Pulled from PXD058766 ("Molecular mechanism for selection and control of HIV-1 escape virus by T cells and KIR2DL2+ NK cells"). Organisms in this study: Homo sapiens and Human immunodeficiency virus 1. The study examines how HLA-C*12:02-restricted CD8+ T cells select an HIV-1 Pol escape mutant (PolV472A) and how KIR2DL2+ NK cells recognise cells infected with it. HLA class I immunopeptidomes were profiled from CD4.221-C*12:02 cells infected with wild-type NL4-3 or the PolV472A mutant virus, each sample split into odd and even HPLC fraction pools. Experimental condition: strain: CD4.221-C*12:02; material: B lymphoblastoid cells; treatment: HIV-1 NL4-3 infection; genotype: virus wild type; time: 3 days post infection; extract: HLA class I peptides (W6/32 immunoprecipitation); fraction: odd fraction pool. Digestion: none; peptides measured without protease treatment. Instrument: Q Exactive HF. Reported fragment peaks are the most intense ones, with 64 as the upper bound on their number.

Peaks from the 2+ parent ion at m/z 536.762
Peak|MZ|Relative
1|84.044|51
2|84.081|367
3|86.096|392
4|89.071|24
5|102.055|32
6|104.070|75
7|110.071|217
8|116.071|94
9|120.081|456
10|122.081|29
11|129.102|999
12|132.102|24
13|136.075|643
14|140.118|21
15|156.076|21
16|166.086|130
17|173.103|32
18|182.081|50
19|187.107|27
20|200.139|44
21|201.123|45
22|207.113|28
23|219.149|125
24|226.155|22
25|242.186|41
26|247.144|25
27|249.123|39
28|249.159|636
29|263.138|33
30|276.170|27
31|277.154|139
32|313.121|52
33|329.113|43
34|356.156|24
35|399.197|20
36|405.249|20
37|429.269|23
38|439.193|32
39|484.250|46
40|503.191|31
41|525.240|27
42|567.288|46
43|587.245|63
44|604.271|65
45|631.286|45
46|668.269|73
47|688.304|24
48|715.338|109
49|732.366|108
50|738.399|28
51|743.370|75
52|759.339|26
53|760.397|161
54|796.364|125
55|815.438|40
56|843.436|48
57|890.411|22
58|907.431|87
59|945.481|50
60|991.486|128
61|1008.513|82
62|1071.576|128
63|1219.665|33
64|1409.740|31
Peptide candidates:
* YLKPSGNM[Oxidation]F 95%
Modifications: oxidation on M8; Elemental formula: C49H73N11O14S; Calculated mass: 1071.5059 Da; Matched intensity: 55%; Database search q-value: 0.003; Protein match: Histone-arginine methyltransferase CARM1 (CARM1, Q86X55); Residues: 278-286; Protein's organism: Homo sapiens; Order not fixed by the main ion series: Y1-L2, P4-N7
Interpreted peaks:
y1 +F 166.086
y2 +M[Oxidation] 313.121
y6 668.269
y7 +K 796.364
b2 +YL 277.154
b3 +K 405.249
b7 760.397
b8 +M[Oxidation] 907.431
y2-CH4SO 249.123
y6-CH4SO 604.271
y7-CH4SO 732.366
b7-NH3 743.370
b8-CH4SO 843.436
b8-NH3 890.411
a2 249.159
internal-KP 226.155
internal-LK 242.186
internal-PSGN 356.156
internal-PSGNM[Oxidation] 503.191
imm(K-NH3) 84.081
imm(L/I) 86.096
imm(F) 120.081
imm(Y) 136.075